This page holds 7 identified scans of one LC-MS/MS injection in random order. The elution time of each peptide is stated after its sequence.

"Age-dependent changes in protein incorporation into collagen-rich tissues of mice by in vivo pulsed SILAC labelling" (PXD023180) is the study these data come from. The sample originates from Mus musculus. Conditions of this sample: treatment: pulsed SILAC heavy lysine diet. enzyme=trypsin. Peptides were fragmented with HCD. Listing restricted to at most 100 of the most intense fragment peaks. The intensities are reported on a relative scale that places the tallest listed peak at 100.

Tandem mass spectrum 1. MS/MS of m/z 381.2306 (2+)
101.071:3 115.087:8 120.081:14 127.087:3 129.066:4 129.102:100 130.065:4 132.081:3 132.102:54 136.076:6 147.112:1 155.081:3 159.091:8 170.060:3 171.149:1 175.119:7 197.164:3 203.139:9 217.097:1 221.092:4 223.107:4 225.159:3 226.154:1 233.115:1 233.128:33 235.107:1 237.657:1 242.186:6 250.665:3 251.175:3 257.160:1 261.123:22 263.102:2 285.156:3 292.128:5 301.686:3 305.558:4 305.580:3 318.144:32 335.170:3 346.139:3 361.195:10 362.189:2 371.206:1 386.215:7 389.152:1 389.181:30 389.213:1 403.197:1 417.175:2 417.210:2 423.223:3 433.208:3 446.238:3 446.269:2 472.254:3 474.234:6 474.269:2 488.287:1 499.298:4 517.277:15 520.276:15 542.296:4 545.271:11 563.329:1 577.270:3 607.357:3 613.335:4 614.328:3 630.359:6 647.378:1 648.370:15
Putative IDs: {"LKPYGAL": "very strong"}
Annotation:
mz,ion
132.102,y1
318.144,int PYG
389.181,int PYGA
648.370,y6
520.276,y5
203.139,y2
242.186,b2
630.359,b6
136.076,imm. Y
292.128,int YGA
613.335,b6-17
542.296,b5-17
423.223,y4
225.159,b2-17
446.238,int KPYG
Elution time: 34.2 minutes

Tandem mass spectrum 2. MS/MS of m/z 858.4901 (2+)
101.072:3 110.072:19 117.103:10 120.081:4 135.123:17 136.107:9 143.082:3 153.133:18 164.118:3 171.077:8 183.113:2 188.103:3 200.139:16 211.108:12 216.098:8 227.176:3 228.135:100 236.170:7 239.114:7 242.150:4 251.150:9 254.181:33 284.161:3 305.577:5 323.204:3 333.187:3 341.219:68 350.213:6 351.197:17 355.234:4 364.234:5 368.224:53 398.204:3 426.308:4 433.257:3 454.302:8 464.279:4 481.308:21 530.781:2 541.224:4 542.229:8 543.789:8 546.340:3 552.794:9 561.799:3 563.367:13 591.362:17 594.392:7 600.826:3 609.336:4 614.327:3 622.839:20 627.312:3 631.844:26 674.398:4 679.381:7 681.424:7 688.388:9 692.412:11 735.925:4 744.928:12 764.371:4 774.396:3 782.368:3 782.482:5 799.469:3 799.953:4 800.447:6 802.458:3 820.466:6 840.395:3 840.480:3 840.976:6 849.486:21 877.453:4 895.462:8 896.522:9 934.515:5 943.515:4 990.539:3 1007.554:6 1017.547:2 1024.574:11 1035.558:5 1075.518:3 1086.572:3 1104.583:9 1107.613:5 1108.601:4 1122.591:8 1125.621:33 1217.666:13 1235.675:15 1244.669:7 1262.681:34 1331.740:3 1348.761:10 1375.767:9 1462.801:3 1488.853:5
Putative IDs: {"VQLLHTQNTSLINTK[Label:13C(6)]": "very strong"}
Annotation:
mz,ion
228.135,b2
341.219,b3
368.224,y3
1262.681,y11
254.181,y2
1125.621,y10
631.844,y11^2
849.486,precursor-18^2
481.308,y4
622.839,y11-18^2
110.072,imm. H
153.133,y1
351.197,y3-17
591.362,b5
135.123,y1-18
200.139,a2
1235.675,b11
563.367,a5
1217.666,b11-18
744.928,y13^2
211.108,b2-17
1024.574,y9
692.412,b6
1348.761,b12
1104.583,b10-18
1375.767,y12
688.388,y12^2
251.150,int LH
136.107,y1-17
896.522,y8
552.794,b10-18^2
454.302,b4
1122.591,b10
216.098,int NT
679.381,y12-18^2
236.170,y2-18
1244.669,y11-18
681.424,y6
239.114,int HT
594.392,y5
1007.554,y9-17
800.447,y14-17^2
350.213,y3-18
820.466,b7
1488.853,y13
364.234,int LLH
934.515,b8
1035.558,b9
1107.613,y10-18
355.234,int QLL
1108.601,y10-17
426.308,a4
799.953,y14-18^2
609.336,b11-18^2
674.398,b6-18
464.279,y4-17
735.925,y13-18^2
242.150,int QL
561.799,b10^2
1462.801,b13
1331.740,b12-17
188.103,int NT-28
802.458,b7-18
323.204,b3-18
227.176,int LL
101.072,imm. Q
1017.547,b9-18
Elution time: 36.3 minutes

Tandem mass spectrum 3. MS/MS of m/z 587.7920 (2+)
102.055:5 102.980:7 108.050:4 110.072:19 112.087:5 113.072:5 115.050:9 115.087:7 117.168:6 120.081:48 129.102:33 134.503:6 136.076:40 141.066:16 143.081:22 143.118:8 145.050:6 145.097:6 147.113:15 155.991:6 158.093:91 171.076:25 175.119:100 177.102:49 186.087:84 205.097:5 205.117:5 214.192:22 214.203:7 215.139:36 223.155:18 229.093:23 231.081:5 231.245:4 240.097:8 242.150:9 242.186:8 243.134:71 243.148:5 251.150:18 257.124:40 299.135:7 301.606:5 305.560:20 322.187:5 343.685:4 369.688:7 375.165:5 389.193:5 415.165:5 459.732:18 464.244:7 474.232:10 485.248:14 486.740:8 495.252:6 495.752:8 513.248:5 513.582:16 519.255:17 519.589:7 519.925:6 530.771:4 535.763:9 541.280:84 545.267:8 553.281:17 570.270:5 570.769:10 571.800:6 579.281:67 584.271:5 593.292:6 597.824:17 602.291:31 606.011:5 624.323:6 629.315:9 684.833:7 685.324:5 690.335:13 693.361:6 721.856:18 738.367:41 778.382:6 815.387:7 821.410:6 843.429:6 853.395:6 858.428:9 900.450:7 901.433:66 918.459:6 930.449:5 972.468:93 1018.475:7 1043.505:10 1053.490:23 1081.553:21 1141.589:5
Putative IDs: {"NAAYNRYFR": "very strong"}
Annotation:
mz,ion
175.119,y1
972.468,y7-17
158.093,a2
186.087,b2
579.281,precursor-17^2
901.433,y6-17
120.081,imm. F
738.367,y5-17
136.076,imm. Y
257.124,b3
143.081,int AA
459.732,y6^2
485.248,y3
690.335,b6
1043.505,y8-17
486.740,y7-17^2
240.097,b3-17
115.087,int AA-28
369.688,y5-17^2
624.323,y4-17
918.459,y6
853.395,b7
495.252,y7^2
322.187,y2
112.087,imm. R-17
530.771,y8^2
Elution time: 29.4 minutes

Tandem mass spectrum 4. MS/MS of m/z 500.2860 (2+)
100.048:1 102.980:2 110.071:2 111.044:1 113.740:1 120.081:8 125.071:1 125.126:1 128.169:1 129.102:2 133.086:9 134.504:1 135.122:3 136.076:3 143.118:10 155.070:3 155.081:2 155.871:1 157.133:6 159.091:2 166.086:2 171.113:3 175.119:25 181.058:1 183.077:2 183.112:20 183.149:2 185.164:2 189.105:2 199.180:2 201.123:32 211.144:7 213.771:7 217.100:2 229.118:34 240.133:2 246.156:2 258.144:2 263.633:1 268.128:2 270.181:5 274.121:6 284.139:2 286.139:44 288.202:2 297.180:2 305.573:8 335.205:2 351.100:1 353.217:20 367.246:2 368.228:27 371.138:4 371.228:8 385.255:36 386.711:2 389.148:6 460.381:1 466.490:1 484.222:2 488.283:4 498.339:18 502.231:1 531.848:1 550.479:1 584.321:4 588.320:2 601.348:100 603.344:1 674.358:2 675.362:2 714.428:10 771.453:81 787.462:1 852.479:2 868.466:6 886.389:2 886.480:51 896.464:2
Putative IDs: {"LDGLCIPLR": "very strong"}
Annotation:
mz,ion
601.348,y5
771.453,y7
886.480,y8
286.139,b3
385.255,y3
229.118,b2
201.123,a2
368.228,y3-17
175.119,y1
498.339,y4
714.428,y6
143.118,int GL-28
211.144,int IP
274.121,int GLC
389.148,int DGLC
868.466,y8-18
584.321,y5-17
171.113,int GL
268.128,b3-18
183.149,int IP-28
258.144,a3
288.202,y2
217.100,int LC
484.222,b5-18
189.105,int LC-28
367.246,y3-18
502.231,b5
Elution time: 52.8 minutes

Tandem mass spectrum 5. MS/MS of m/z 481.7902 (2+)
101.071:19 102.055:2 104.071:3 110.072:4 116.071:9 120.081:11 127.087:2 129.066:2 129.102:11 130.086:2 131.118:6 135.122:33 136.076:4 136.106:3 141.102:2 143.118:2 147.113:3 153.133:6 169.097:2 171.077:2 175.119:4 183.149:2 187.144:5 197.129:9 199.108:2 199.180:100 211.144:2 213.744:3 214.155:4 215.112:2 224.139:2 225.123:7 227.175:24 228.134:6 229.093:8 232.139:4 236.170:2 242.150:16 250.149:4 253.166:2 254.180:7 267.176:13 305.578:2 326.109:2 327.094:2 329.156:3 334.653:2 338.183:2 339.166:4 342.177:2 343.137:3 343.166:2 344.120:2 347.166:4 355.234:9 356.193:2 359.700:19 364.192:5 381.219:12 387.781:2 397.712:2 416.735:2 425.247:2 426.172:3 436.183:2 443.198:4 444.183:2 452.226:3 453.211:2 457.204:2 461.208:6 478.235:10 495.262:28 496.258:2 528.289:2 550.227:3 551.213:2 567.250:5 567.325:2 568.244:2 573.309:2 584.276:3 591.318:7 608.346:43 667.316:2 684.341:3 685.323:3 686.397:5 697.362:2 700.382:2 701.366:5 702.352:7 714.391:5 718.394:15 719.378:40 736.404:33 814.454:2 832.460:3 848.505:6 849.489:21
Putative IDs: {"LIQNNLGGK[Label:13C(6)]": "strong", "LIQNLNGGK[Label:13C(6)]": "very weak"}
Two adjacent residues could be the other way round.
Annotation (top candidate):
mz,ion
199.180,a2
608.346,y6
719.378,y7-17
736.404,y7
135.122,y1-18
227.175,b2
849.489,y8
101.071,imm. Q
242.150,int IQ
267.176,y3
355.234,b3
229.093,int NN
591.318,y6-17
153.133,y1
228.134,int NL
214.155,int IQ-28
250.149,y3-17
136.106,y1-17
832.460,y8-17
356.193,int IQN
342.177,int NNL
425.247,y8^2
416.735,y8-17^2
Elution time: 29.0 minutes

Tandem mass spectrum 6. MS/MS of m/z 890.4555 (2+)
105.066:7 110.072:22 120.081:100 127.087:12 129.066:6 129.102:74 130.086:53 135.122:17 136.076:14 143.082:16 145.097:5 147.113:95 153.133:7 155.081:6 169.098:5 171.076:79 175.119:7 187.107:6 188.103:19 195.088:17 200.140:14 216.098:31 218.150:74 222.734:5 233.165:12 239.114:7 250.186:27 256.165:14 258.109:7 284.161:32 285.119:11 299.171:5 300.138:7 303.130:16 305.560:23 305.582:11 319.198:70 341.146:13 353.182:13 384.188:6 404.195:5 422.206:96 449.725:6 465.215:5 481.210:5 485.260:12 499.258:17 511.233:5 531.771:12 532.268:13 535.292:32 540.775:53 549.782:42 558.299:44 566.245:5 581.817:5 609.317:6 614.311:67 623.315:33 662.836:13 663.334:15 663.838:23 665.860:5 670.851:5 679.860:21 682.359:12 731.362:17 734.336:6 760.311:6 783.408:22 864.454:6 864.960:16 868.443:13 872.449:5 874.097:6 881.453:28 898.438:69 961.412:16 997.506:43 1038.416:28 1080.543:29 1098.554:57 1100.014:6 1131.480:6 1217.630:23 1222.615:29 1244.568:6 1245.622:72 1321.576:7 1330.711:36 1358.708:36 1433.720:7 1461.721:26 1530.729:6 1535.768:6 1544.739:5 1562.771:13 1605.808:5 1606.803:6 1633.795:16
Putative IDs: {"SQSVRPGADVTFICTAK": "very strong"}
Annotation:
mz,ion
120.081,imm. F
422.206,y4
147.113,y1
218.150,y2
129.102,y1-18
1245.622,b12
319.198,y3
898.438,b9
614.311,b12-18^2
1098.554,b11
130.086,y1-17
540.775,b11-18^2
558.299,b5
997.506,b10
549.782,b11^2
1330.711,a13
1358.708,b13
623.315,b12^2
535.292,y5
216.098,b2
1080.543,b11-18
1222.615,y12
881.453,precursor-18^2
1461.721,b14
1217.630,a12
783.408,b8
679.860,b13^2
188.103,a2
731.362,b14^2
499.258,b10^2
303.130,b3
1633.795,b16
200.140,y2-18
341.146,int PGAD
1562.771,b15
127.087,int PG-28
682.359,y6
285.119,b3-18
1433.720,a14
384.188,b4-18
1606.803,a16+i
449.725,b9^2
187.107,int SV
155.081,int PG
129.066,int GA
404.195,y4-18
670.851,b13-18^2
1605.808,a16
465.215,int TFIC
169.098,int SV-18
Elution time: 39.2 minutes

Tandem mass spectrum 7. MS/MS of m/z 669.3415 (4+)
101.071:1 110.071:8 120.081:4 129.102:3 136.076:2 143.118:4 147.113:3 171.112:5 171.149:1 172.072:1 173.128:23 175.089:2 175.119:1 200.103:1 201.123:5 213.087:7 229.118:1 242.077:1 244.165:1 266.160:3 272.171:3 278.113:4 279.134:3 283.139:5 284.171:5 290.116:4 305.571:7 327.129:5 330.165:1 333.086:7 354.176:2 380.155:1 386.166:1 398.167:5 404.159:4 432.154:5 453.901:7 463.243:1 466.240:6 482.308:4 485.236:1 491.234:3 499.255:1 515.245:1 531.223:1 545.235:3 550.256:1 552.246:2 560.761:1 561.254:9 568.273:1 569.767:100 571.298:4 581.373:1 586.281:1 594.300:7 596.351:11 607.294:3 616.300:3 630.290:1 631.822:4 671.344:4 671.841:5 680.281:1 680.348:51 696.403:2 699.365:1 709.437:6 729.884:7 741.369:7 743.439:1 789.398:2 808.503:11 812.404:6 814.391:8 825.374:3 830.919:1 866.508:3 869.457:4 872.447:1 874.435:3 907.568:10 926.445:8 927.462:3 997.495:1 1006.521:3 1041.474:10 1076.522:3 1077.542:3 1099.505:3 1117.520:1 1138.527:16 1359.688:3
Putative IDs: {"VAEGQTLDLSCVVPGQAHAQVTWHK": "very strong"}
Annotation:
mz,ion
680.348,y12^2
814.391,b8
110.071,imm. H
594.300,y10-18^2
729.884,y13^2
453.901,y12^3
283.139,int PGQ
284.171,y2
171.112,b2
671.841,y12-17^2
143.118,a2
571.298,y4
869.457,y7
290.116,int SCV
631.822,y11^2
671.344,y12-18^2
1006.521,y8
1359.688,y12
266.160,y2-18
129.102,y1-18
147.113,y1
874.435,y16^2
1099.505,b11-18
491.234,int PGQAH
354.176,int PGQA
699.365,b7
485.236,b5
586.281,b6
568.273,b6-18
1117.520,b11
330.165,int TLD
101.071,imm. Q
386.166,int AEGQ
830.919,y15^2
Elution time: 46.7 minutes